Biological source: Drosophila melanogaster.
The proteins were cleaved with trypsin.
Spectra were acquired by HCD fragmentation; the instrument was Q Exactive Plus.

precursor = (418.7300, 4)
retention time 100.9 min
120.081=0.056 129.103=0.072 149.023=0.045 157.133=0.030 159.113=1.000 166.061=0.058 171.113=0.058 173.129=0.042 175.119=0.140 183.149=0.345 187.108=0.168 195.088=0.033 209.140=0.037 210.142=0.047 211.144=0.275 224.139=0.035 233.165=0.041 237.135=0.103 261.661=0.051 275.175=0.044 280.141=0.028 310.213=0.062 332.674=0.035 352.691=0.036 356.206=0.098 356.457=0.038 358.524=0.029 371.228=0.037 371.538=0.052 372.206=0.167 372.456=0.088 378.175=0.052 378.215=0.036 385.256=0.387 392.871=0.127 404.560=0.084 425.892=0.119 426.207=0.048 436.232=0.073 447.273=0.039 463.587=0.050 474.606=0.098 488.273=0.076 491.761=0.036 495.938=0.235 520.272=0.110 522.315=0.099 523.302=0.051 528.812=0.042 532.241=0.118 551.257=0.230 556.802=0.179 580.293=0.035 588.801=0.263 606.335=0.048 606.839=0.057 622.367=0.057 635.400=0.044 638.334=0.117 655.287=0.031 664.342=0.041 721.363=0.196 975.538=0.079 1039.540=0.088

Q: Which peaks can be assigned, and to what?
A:
ion	m/z
y1 +R	175.119
y3 +PL	385.256
y4 +H	522.315
y4++	261.661
y5 +I	635.400
y8++ +AEM(+15.99)	491.761
y9 +G	1039.540
y9++	520.272
y10++ +H	588.801
y10+++	392.871
y11++ +V	638.334
y11+++	425.892
y12+++ +I	463.587
y13+++ +P	495.938
y13++++	372.206
b2 +SV	187.108
y9-CH4SO	975.538
y9-CH4SO++	488.273
y10-CH4SO++	556.802
y10-NH3++	580.293
y11-CH4SO++	606.335
a2	159.113
PI-CO internal	183.149
HG internal	195.088
VH-CO internal	209.140
PI internal	211.144
VH internal	237.135
VPI internal	310.213
PIVH internal	447.273
y13++++ 13C	372.456
y11-CH4SO++ 13C	606.839

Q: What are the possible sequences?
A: SVPIVHGAEM(+15.99)IHPLR (near certain, 99%)